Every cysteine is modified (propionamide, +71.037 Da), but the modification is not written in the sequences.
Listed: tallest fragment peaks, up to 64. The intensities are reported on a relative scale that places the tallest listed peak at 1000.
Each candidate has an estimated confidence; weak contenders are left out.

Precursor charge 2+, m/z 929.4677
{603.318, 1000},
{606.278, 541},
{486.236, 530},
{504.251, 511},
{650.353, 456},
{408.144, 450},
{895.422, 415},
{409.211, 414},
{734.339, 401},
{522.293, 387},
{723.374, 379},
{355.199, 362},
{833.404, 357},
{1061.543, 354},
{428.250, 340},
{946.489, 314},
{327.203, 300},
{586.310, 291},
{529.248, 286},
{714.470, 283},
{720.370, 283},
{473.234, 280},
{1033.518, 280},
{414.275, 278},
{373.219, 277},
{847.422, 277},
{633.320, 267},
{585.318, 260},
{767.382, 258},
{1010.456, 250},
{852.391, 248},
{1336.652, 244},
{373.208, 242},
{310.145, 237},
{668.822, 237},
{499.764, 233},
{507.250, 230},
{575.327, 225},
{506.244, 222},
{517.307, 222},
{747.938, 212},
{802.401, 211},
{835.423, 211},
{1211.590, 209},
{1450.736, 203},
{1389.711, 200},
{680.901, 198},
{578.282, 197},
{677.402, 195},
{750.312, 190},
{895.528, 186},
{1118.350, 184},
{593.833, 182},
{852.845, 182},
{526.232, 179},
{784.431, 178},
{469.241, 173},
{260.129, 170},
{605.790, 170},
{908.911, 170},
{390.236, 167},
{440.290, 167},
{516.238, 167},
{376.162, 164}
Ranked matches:
- SATLMVYEDVVQIVSGF 0.99
Modified residues: none | Chemical formula: C84H132N18O27S | Calculated mass: 1856.9230 Da | Matched intensity: 42% | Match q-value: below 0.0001 | Protein: Protein FAM171A1 (FAM171A1, Q5VUB5) | Protein positions: 122-138 | Precursor neutral mass: 1856.921 Da
Assignments:
| m/z | ion |
|---|---|
| 260.129 | b3 |
| 310.145 | y3 |
| 327.203 | internal VVQ |
| 355.199 | b4-H2O |
| 373.208 | b4 |
| 408.144 | internal YED |
| 409.211 | y4 |
| 428.250 | internal QIVS |
| 440.290 | internal VVQI |
| 486.236 | b5-H2O |
| 504.251 | b5 |
| 522.293 | y5 |
| 575.327 | a6 |
| 585.318 | b6-H2O |
| 603.318 | b6 |
| 633.320 | y6-NH3 |
| 650.353 | y6 |
| 895.422 | b8 |
| 946.489 | y9-NH3 |
| 1010.456 | b9 |
| 1336.652 | b12 |

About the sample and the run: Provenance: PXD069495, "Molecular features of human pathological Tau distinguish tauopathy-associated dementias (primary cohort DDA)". Species of origin: Homo sapiens. The sample: material: cerebral cortex; clinical group: chronic traumatic encephalopathy; extract: sarkosyl-insoluble fraction. Proteins were digested with trypsin. The instrument used was timsTOF Pro.